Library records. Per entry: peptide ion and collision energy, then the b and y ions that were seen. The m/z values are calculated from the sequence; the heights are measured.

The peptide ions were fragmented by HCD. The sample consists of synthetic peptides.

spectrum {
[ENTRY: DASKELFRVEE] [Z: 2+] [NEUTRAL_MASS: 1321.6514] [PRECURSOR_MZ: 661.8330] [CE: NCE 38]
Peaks
148.060 [5.5] <y1>
187.071 [25.3] <b2>
274.103 [5.0] <b3>
277.103 [0.8] <y2>
402.198 [1.9] <b4>
474.251 [4.7] <b8²⁺>
525.285 [6.6] <y8²⁺>
531.241 [9.8] <b5>
532.273 [16.1] <y4>
568.801 [2.8] <y9²⁺>
588.306 [2.1] <b10²⁺>
604.320 [2.3] <y10²⁺>
644.325 [2.7] <b6>
679.341 [34.0] <y5>
792.425 [74.9] <y6>
921.468 [100.0] <y7>
947.495 [1.9] <b8>
1049.563 [19.1] <y8>
1136.595 [14.4] <y9>
}

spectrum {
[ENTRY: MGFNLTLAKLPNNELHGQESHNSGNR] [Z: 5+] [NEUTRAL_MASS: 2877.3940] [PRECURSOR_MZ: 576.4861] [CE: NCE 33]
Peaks
175.119 [10.3] <y1>
189.069 [17.6] <b2>
336.138 [4.1] <b3>
342.662 [7.0] <y6²⁺>
346.183 [6.6] <y3>
386.178 [13.4] <y7²⁺>
408.182 [14.9] <y11³⁺>
433.215 [19.7] <y4>
445.876 [2.8] <y12³⁺>
450.181 [3.2] <b4>
543.240 [22.2] <y10²⁺>
547.258 [34.6] <y5>
563.265 [4.0] <b5>
564.919 [3.5] <y15³⁺>
597.270 [50.8] <y16³⁺>
611.769 [45.6] <y11²⁺>
634.965 [17.3] <y17³⁺>
668.311 [21.3] <y12²⁺>
677.663 [12.0] <y18³⁺>
684.317 [9.9] <y6>
701.342 [15.7] <y19³⁺>
732.832 [4.2] <y13²⁺>
739.037 [9.8] <y20³⁺>
771.349 [14.6] <y7>
772.719 [20.2] <y21³⁺>
777.396 [2.6] <b7>
789.854 [10.9] <y14²⁺>
810.414 [7.2] <y22³⁺>
846.875 [14.3] <y15²⁺>
848.428 [4.8] <y23³⁺>
848.433 [4.8] <b8>
895.402 [100.0] <y16²⁺>
900.392 [8.1] <y8>
951.944 [24.9] <y17²⁺>
1015.991 [7.5] <y18²⁺>
1028.450 [5.2] <y9>
1051.510 [10.5] <y19²⁺>
1054.533 [1.9] <b19²⁺>
1085.472 [21.9] <y10>
1222.531 [8.9] <y11>
1335.615 [2.9] <y12>
}

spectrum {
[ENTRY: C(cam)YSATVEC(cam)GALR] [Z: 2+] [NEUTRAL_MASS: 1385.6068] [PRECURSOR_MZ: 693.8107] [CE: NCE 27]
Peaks
175.119 [4.5] <y1>
288.203 [3.6] <y2>
324.101 [34.0] <b2>
359.240 [0.8] <y3>
411.133 [25.2] <b3>
416.262 [7.2] <y4>
453.229 [0.6] <y8²⁺>
482.170 [3.3] <b4>
576.292 [16.6] <y5>
583.218 [2.9] <b5>
613.795 [0.8] <y11²⁺>
682.286 [2.0] <b6>
705.335 [41.4] <y6>
804.403 [34.3] <y7>
905.451 [53.0] <y8>
976.488 [38.0] <y9>
1063.520 [100.0] <y10>
1226.583 [4.7] <y11>
}

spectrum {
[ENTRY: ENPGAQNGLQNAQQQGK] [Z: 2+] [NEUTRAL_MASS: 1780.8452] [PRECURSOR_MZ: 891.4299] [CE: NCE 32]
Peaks
147.113 [2.3] <y1>
204.134 [13.0] <y2>
244.093 [6.3] <b2>
332.193 [9.9] <y3>
398.167 [1.1] <b4>
460.251 [9.0] <y4>
469.204 [4.3] <b5>
588.310 [8.0] <y5>
597.263 [2.3] <b6>
657.331 [2.2] <y12²⁺>
659.347 [10.7] <y6>
692.850 [1.1] <y13²⁺>
711.306 [0.7] <b7>
769.887 [100.0] <y15²⁺>
773.390 [15.8] <y7>
826.909 [0.7] <y16²⁺>
881.411 [2.1] <b9>
901.449 [12.1] <y8>
1014.533 [5.3] <y9>
1071.554 [17.6] <y10>
1185.597 [18.4] <y11>
1313.656 [6.6] <y12>
1384.693 [3.4] <y13>
1441.714 [3.1] <y14>
1538.767 [2.7] <y15>
}

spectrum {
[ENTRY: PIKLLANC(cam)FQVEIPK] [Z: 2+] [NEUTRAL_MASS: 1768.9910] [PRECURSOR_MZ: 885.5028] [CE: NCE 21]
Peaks
147.113 [3.7] <y1>
211.144 [4.2] <b2>
244.166 [100.0] <y2>
339.239 [16.5] <b3>
357.250 [21.9] <y3>
452.323 [19.6] <b4>
486.292 [15.0] <y4>
565.407 [28.3] <b5>
636.444 [17.3] <b6>
1205.598 [8.2] <y10>
1318.682 [8.5] <y11>
}

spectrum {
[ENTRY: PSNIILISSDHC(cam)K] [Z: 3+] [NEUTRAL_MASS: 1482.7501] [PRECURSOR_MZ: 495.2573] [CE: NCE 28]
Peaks
147.113 [4.2] <y1>
185.092 [5.4] <b2>
280.118 [3.6] <y4²⁺>
299.135 [15.3] <b3>
307.143 [9.2] <y2>
323.634 [5.8] <y5²⁺>
367.150 [16.5] <y6²⁺>
412.219 [49.2] <b4>
423.692 [11.9] <y7²⁺>
444.202 [12.6] <y3>
480.234 [5.7] <y8²⁺>
525.303 [51.9] <b5>
536.776 [4.8] <y9²⁺>
559.229 [6.8] <y4>
593.318 [1.8] <y10²⁺>
638.387 [44.3] <b6>
646.261 [20.6] <y5>
650.340 [5.4] <y11²⁺>
693.856 [12.5] <y12²⁺>
733.293 [100.0] <y6>
846.377 [41.0] <y7>
959.461 [24.5] <y8>
1072.546 [6.1] <y9>
}

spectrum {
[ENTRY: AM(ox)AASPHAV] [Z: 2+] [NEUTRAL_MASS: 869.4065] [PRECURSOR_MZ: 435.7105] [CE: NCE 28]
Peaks
118.086 [1.7] <y1>
189.123 [6.1] <y2>
219.080 [40.6] <b2>
290.117 [22.5] <b3>
326.182 [18.9] <y3>
341.652 [8.3] <b7²⁺>
361.154 [1.9] <b4>
377.171 [1.4] <b8²⁺>
400.192 [13.4] <y8²⁺>
423.235 [39.2] <y4>
448.186 [1.8] <b5>
510.267 [16.3] <y5>
581.304 [24.2] <y6>
652.341 [100.0] <y7>
682.298 [3.2] <b7>
799.377 [1.9] <y8>
}

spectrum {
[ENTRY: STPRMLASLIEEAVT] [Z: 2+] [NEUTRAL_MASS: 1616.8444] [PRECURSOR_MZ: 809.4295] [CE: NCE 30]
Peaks
120.066 [6.1] <y1>
189.087 [10.7] <b2>
219.134 [24.5] <y2>
290.171 [3.0] <y3>
419.214 [2.5] <y4>
422.721 [4.2] <b8²⁺>
442.241 [4.3] <b4>
479.263 [44.8] <b9²⁺>
535.805 [53.8] <b10²⁺>
573.281 [4.3] <b5>
600.326 [77.1] <b11²⁺>
664.848 [50.4] <b12²⁺>
686.365 [23.2] <b6>
700.366 [11.6] <b13²⁺>
715.390 [1.7] <y13²⁺>
757.403 [31.5] <b7>
844.435 [23.4] <b8>
957.519 [100.0] <b9>
1070.603 [81.7] <b10>
1199.645 [32.7] <b11>
1328.688 [23.3] <b12>
1399.725 [44.7] <b13>
}

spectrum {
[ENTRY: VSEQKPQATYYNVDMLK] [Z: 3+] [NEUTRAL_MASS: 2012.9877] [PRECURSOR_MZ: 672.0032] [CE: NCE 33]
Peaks
147.113 [62.4] <y1>
187.108 [64.2] <b2>
260.197 [35.4] <y2>
391.237 [33.1] <y3>
441.723 [4.7] <y7²⁺>
444.209 [14.3] <b4>
506.264 [35.7] <y4>
605.333 [19.7] <y5>
705.338 [7.6] <b12²⁺>
719.376 [53.7] <y6>
721.853 [24.4] <y12²⁺>
785.900 [35.6] <y13²⁺>
797.415 [5.8] <b7>
812.386 [4.8] <b14²⁺>
849.930 [7.2] <y14²⁺>
868.452 [14.3] <b8>
882.439 [77.6] <y7>
914.451 [21.6] <y15²⁺>
957.967 [77.8] <y16²⁺>
969.500 [10.0] <b9>
1045.502 [49.1] <y8>
1132.563 [10.1] <b10>
1146.550 [25.9] <y9>
1217.587 [23.6] <y10>
1442.698 [100.0] <y12>
}

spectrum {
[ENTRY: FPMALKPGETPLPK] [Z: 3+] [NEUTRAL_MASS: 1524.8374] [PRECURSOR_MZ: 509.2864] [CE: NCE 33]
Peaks
147.113 [21.1] <y1>
244.166 [83.1] <y2>
245.128 [22.1] <b2>
419.737 [23.4] <y8²⁺>
454.302 [7.4] <y4>
483.785 [17.0] <y9²⁺>
555.350 [6.6] <y5>
575.845 [38.1] <y11²⁺>
641.365 [63.8] <y12²⁺>
689.892 [25.6] <y13²⁺>
741.414 [12.0] <y7>
838.467 [100.0] <y8>
966.562 [9.1] <y9>
}

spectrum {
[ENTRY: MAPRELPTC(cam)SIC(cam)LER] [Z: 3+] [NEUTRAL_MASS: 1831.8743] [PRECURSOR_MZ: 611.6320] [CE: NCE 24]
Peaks
175.119 [8.4] <y1>
203.085 [20.4] <b2>
289.142 [4.1] <y4²⁺>
304.162 [6.0] <y2>
345.684 [6.2] <y5²⁺>
349.686 [5.3] <b6²⁺>
389.200 [2.5] <y6²⁺>
398.213 [10.0] <b7²⁺>
417.246 [10.0] <y3>
448.737 [10.2] <b8²⁺>
456.239 [1.3] <b4>
469.215 [13.0] <y7²⁺>
519.739 [9.1] <y8²⁺>
528.752 [8.9] <b9²⁺>
568.265 [31.2] <y9²⁺>
572.268 [13.3] <b10²⁺>
577.276 [63.0] <y4>
585.281 [4.2] <b5>
624.807 [1.8] <y10²⁺>
628.810 [2.5] <b11²⁺>
690.360 [21.9] <y5>
698.365 [35.4] <b6>
708.825 [2.2] <b12²⁺>
765.367 [2.6] <b13²⁺>
767.379 [2.6] <y12²⁺>
777.392 [40.9] <y6>
795.418 [2.4] <b7>
815.906 [100.0] <y13²⁺>
851.424 [19.4] <y14²⁺>
896.466 [13.4] <b8>
937.423 [22.0] <y7>
1038.471 [6.9] <y8>
1056.496 [3.9] <b9>
1135.523 [5.8] <y9>
1143.529 [6.5] <b10>
1256.613 [2.1] <b11>
}

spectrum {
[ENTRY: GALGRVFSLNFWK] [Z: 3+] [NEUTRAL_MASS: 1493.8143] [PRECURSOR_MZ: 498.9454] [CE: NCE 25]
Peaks
129.066 [11.7] <b2>
147.113 [3.0] <y1>
242.150 [2.9] <b3>
297.655 [0.9] <y4²⁺>
333.192 [3.4] <y2>
351.208 [1.2] <b7²⁺>
354.197 [1.1] <y5²⁺>
394.724 [0.9] <b8²⁺>
455.272 [1.1] <b5>
471.248 [0.9] <y7²⁺>
480.261 [3.3] <y3>
554.341 [2.5] <b6>
594.303 [10.8] <y4>
598.832 [2.0] <y9²⁺>
627.343 [63.8] <y10²⁺>
683.885 [100.0] <y11²⁺>
701.409 [1.8] <b7>
707.388 [3.6] <y5>
719.404 [0.8] <y12²⁺>
788.441 [2.9] <b8>
794.420 [8.7] <y6>
901.525 [0.8] <b9>
941.488 [0.9] <y7>
1015.568 [0.6] <b10>
1040.556 [0.7] <y8>
}